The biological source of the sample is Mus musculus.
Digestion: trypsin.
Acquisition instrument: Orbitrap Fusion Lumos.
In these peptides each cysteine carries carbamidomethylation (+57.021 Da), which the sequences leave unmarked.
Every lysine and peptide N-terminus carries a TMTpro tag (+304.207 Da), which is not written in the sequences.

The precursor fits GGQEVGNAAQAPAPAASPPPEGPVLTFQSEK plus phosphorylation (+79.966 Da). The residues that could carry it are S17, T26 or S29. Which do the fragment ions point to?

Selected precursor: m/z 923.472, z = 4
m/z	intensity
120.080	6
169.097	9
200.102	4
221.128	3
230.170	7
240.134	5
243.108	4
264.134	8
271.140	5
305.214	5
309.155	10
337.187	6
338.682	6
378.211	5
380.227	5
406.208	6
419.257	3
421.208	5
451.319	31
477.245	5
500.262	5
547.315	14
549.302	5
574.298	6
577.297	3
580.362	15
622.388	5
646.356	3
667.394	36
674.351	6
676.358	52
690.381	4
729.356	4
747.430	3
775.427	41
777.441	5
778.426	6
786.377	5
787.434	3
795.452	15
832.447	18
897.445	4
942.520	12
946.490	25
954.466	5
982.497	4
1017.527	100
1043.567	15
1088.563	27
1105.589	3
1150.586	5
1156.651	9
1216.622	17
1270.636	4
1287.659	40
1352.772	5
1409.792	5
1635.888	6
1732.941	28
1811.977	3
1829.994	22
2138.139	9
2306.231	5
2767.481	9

The site that agrees with y6 at 1043.567, y13 at 1732.941 and y14 at 1829.994 is S17 and not T26. The ion evidence from y3 at 667.394, y13 at 1732.941 and y14 at 1829.994 matches a modified S17 and not a modification on S29. Answer: S17 (GGQEVGNAAQAPAPAAS(ph)PPPEGPVLTFQSEK).

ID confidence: near certain, 99%
Assigned peaks: 451.319 y1; 580.362 y2; 667.394 y3; 795.452 y4; 942.520 y5; 1043.567 y6; 1156.651 y7; 1352.772 y9; 1409.792 y10; 1635.888 y12; 1732.941 y13; 1829.994 y14; 419.257 b2; 547.315 b3; 676.358 b4; 775.427 b5; 832.447 b6; 946.490 b7; 1017.527 b8; 1088.563 b9; 1216.622 b10; 1287.659 b11; 777.441 y4-H2O; 778.426 y4-NH3; 1811.977 y14-H2O; 2138.139 y18-H3PO4; 2306.231 y20-H3PO4; 1270.636 b11-NH3; 747.430 a5; 169.097 int(AP); 200.102 int(AQ); 240.134 int(APA); 243.108 int(GNA); 271.140 int(VGN); 337.187 int(APAP); 421.208 int(PPPE); 577.297 int(PPEGPV); 120.080 imm. F; 305.214 cleaved tag